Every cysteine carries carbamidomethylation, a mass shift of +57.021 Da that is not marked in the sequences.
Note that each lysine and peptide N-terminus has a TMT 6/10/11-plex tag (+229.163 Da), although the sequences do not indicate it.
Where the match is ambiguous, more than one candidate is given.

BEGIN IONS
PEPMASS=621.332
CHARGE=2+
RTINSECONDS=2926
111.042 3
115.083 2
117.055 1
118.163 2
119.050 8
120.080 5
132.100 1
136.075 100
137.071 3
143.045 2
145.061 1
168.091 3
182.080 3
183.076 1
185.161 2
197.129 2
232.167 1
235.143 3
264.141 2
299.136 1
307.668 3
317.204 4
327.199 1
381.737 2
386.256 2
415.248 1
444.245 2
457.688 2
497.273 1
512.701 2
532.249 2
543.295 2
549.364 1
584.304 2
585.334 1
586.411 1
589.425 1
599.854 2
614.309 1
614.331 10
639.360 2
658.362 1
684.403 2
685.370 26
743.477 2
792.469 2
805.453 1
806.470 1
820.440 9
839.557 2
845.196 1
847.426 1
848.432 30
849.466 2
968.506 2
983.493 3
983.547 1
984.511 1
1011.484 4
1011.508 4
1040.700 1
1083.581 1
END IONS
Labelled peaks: 132.10 -> y1 +L | 317.20 -> b1 +S | 543.30 -> b3 +PE | 614.33 -> b4 +A | 685.37 -> b5 +A | 848.43 -> b6 +Y | 386.26 -> a2 | 820.44 -> a6 | 136.08 -> imm Y
Candidate: SPEAAYYVL - confident
Mods: only the fixed ones; Elemental formula: C56[13C]4H89N10[15N]O17; Theoretical neutral mass: 1240.6542 Da; Intensity explained: 64%; Cleavages seen: 6 of 8; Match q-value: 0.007; Protein: Heme-binding protein 2 (HaLaN_17570, A0A699ZNE2); Specificity: one end was not made by the enzyme; Residues whose order the peaks leave open: P2-E3, Y7-V8

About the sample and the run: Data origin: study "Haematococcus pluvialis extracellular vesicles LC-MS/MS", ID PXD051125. Sample conditions: organism: Haematococcus pluvialis; material: extracellular vesicles from culture medium; treatment: high light (350 µmol/m2/s) and sodium acetate (45 mM) stress; extract: exosome protein extraction kit, tryptic peptides; method: TMT labelling, HPLC fractionation, LC-MS/MS. Protease: trypsin.